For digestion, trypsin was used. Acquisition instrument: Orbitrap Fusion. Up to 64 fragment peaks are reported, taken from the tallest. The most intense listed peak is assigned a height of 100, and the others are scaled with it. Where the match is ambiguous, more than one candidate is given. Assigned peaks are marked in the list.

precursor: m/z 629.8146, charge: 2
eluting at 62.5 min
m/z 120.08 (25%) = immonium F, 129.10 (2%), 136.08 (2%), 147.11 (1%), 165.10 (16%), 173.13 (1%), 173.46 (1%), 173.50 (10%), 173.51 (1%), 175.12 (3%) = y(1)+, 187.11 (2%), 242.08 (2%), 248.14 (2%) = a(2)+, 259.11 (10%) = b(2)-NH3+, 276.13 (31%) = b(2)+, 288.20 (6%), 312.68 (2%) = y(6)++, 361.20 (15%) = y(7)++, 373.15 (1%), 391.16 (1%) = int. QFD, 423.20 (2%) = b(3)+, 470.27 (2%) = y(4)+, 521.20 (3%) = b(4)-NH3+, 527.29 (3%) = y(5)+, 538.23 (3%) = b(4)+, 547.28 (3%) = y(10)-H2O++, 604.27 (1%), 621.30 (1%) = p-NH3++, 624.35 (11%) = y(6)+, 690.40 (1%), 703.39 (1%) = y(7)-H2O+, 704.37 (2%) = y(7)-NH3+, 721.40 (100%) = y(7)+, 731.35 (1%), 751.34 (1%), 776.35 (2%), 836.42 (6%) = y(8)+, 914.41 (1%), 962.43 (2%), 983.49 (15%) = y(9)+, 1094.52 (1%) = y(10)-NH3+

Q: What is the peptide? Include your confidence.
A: FQFDPPGPPTR
Confidence in the match: almost certain, 99%

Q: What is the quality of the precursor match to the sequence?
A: Theoretical m/z = 629.8144, thus error = +0.3 ppm.

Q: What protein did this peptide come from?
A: Titin (A0A480SN35), residues 8653 to 8663 (not unique: other genes encoding it, 18).

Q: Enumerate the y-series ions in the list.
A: y1, y4, y5, y6, y7, y8 and y9.

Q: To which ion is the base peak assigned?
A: Identity of m/z 721.40: y(7)+ - the last 7 residues (PPGPPTR), charge 1+.